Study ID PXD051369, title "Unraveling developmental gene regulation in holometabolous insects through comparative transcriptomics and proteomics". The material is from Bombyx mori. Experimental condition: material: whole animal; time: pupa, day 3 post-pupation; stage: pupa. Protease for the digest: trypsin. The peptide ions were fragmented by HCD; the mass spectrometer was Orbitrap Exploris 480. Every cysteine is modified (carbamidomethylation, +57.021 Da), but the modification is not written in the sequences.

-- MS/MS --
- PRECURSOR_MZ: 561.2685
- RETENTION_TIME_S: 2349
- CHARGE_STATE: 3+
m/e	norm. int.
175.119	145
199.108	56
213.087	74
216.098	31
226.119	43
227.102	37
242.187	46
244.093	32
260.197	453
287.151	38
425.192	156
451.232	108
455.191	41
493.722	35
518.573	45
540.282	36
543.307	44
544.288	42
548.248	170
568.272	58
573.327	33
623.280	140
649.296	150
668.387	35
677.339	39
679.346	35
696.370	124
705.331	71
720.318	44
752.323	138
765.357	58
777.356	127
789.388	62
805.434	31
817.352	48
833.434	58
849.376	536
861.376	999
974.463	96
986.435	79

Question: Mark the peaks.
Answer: {"y1": 175.119, "y3": 451.232, "y3^2": 226.119, "y5": 623.280, "y6": 752.323, "y7": 849.376, "y7^2": 425.192, "y8": 986.435, "y8^2": 493.722, "y13^2": 777.356, "y13^3": 518.573, "b6": 696.370, "b7": 833.434, "y4-H2O": 548.248, "y12-NH3^2": 720.318, "b6-NH3": 679.346, "a7": 805.434, "internal PE-CO": 199.108, "internal QD-CO": 216.098, "internal PE": 227.102, "internal QD": 244.093, "internal PQDN": 455.191, "internal PQDNL": 568.272, "internal PQDNLH": 705.331}

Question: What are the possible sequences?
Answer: KPQDNLHPEGDFER 99%